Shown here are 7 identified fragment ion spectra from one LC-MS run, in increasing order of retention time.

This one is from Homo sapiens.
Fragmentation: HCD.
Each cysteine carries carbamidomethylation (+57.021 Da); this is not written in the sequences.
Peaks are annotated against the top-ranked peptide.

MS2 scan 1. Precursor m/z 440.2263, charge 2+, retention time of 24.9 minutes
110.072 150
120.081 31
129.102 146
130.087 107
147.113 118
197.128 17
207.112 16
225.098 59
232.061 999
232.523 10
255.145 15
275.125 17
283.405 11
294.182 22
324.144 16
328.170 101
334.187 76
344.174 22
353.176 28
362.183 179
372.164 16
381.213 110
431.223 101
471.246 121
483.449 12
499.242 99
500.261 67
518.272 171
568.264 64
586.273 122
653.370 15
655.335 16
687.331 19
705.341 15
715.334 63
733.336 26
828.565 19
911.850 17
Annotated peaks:
147.113	y1 +K
294.182	y2 +F
381.213	y3 +S
518.272	y4 +H
655.335	y5 +H
328.170	y5²⁺
362.183	b3 +(-17.03)-QLH
499.242	b4 +H
586.273	b5 +S
733.336	b6 +F
129.102	y1-H2O
130.087	y1-NH3
500.261	y4-H2O
207.112	b2-H2O
344.174	b3-H2O
568.264	b5-H2O
715.334	b6-H2O
197.128	a2
334.187	a3
471.246	a4
431.223	parent-H2O²⁺
225.098	int. HS
275.125	int. HH
372.164	int. HSF
110.072	imm H
120.081	imm F
Candidates, best first:
1. (-17.03)-QLHHSFK 0.99
Source protein: Glucoside xylosyltransferase 1 (GXYLT1, Q4G148)

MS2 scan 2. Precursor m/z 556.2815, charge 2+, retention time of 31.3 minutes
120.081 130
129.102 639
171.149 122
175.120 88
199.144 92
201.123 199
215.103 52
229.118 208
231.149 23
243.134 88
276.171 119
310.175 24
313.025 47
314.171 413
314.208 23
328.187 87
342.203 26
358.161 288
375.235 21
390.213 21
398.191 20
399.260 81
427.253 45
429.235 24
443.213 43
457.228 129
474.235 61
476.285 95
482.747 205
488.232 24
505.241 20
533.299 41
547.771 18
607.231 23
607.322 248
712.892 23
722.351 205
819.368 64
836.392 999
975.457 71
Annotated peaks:
175.120	y1 +R
375.235	y3 +TV
476.285	y4 +T
607.322	y5 +M
722.351	y6 +D
836.392	y7 +N
482.747	y8²⁺ +K
276.171	b2 +FK
390.213	b3 +N
505.241	b4 +D
819.368	y7-NH3
474.235	y8-NH3²⁺
547.771	parent-NH3²⁺
201.123	int. TV
120.081	imm F
Candidates, best first:
1. FKNDMTTVR 0.99
Source protein: Glucoside xylosyltransferase 1 (GXYLT1, Q4G148)

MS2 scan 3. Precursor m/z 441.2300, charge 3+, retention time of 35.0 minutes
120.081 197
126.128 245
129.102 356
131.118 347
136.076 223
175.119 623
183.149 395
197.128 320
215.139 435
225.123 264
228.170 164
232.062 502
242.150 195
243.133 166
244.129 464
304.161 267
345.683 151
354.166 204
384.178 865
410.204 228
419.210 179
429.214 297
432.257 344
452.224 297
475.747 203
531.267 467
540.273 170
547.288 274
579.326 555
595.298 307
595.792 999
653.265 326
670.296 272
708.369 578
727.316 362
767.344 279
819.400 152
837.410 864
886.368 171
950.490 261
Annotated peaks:
175.119	y1 +R
304.161	y2 +E
432.257	y3 +K
579.326	y4 +F
708.369	y5 +E
837.410	y6 +E
419.210	y6²⁺
950.490	y7 +L
475.747	y7²⁺
540.273	y8²⁺ +E
242.150	b2 +LQ
345.683	y5-H2O²⁺
819.400	y6-H2O
410.204	y6-H2O²⁺
531.267	y8-H2O²⁺
595.792	y9-NH3²⁺
225.123	b2-NH3
354.166	b3-NH3
215.139	int. EL-CO
243.133	int. EL
120.081	imm F
Candidates, best first:
1. LQELEEFKER as its M+1 isotope 0.90

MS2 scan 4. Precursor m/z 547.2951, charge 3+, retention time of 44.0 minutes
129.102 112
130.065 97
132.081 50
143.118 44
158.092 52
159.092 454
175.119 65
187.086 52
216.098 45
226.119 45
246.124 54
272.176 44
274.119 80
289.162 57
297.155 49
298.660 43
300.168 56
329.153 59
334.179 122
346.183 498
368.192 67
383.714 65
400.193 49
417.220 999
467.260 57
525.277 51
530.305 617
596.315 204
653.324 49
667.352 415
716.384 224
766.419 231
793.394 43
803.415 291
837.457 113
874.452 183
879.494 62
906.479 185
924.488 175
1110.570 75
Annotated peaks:
175.119	y1 +R
289.162	y3 +GG
346.183	y4 +G
417.220	y5 +A
530.305	y6 +L
716.384	y7 +W
803.415	y8 +S
874.452	y9 +A
300.168	b4
525.277	b6 +PQ
596.315	b7 +A
298.660	b7²⁺
667.352	b8 +A
334.179	b8²⁺
766.419	b9 +V
383.714	b9²⁺
837.457	b10 +A
924.488	b11 +S
1110.570	b12 +W
158.092	y1-NH3
329.153	y4-NH3
400.193	y5-NH3
906.479	b11-H2O
226.119	int. PQ
246.124	int. SW-CO
274.119	int. SW
297.155	int. PQA
368.192	int. PQAA
467.260	int. PQAAV
159.092	imm W
Candidates, best first:
1. GGGKPQAAVASWLAGGGR 0.99
Source protein: Glucoside xylosyltransferase 1 (GXYLT1, Q4G148)

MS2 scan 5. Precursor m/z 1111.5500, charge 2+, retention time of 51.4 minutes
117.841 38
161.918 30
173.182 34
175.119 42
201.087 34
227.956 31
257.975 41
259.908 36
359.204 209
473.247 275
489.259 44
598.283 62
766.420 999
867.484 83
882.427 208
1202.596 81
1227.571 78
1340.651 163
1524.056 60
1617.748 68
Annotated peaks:
175.119	y1 +R
359.204	y3 +PS
473.247	y4 +N
766.420	y7 +PPV
1227.571	y11
1340.651	y12 +L
598.283	b6
882.427	b9 +GNL
Candidates, best first:
1. (-17.03)-QSVVNSGNLLNDMTPPVNPSR 0.90
Source protein: Calnexin (CANX, P27824)

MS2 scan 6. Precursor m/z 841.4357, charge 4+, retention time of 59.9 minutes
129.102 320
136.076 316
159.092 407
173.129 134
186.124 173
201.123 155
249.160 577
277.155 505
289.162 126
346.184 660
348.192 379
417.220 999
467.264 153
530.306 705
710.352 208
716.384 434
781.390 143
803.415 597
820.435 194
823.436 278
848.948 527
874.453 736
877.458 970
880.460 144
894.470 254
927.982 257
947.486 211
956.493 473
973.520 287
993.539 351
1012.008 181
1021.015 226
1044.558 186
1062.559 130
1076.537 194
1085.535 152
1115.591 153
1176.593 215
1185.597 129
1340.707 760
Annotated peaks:
289.162	y3 +GGR
346.184	y4 +G
417.220	y5 +A
530.306	y6 +L
716.384	y7 +W
803.415	y8 +S
874.453	y9 +A
973.520	y10 +V
1044.558	y11 +A
1115.591	y12 +A
1340.707	y14 +PQ
820.435	y18²⁺
848.948	y19²⁺ +G
877.458	y20²⁺ +G
927.982	y21²⁺ +T
956.493	y22²⁺ +G
1021.015	y23²⁺ +E
1085.535	y24²⁺ +E
1185.597	y26²⁺ +SL
277.155	b2 +LY
348.192	b3 +A
710.352	b6 +FSQ
823.436	b7 +L
894.470	b8 +A
993.539	b9 +V
1012.008	b21²⁺
947.486	y22-H2O²⁺
1076.537	y24-H2O²⁺
1176.593	y26-H2O²⁺
1062.559	b10-H2O
249.160	a2
173.129	int. SL-CO
186.124	int. GK
201.123	int. SL
467.264	int. PQAAV
136.076	imm Y
159.092	imm W
Candidates, best first:
1. LYAFSQLAVSLEEGTGGGGGKPQAAVASWLAGGGR 0.99
Source protein: Glucoside xylosyltransferase 1 (GXYLT1, Q4G148)

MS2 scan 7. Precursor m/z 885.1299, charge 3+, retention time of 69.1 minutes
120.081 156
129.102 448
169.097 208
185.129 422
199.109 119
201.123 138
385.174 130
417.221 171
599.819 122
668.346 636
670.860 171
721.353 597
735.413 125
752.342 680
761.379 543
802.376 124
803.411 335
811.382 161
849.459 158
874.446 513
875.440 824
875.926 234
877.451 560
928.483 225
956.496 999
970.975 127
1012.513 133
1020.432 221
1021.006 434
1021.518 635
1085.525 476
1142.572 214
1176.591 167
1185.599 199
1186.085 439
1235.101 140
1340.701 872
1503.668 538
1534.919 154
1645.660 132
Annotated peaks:
417.221	y5
803.411	y8 +SWL
874.446	y9 +A
1340.701	y14
670.860	y14²⁺
877.451	y20²⁺
956.496	y22²⁺ +GT
1021.006	y23²⁺ +E
1085.525	y24²⁺ +E
1185.599	y26²⁺ +SL
185.129	b2 +LA
1012.513	y23-NH3²⁺
1176.591	y26-H2O²⁺
761.379	b17-NH3²⁺
201.123	int. SL
Candidates, best first:
1. LAVSLEEGTGGGGGKPQAAVASWLAGGGR 0.90
Source protein: Glucoside xylosyltransferase 1 (GXYLT1, Q4G148)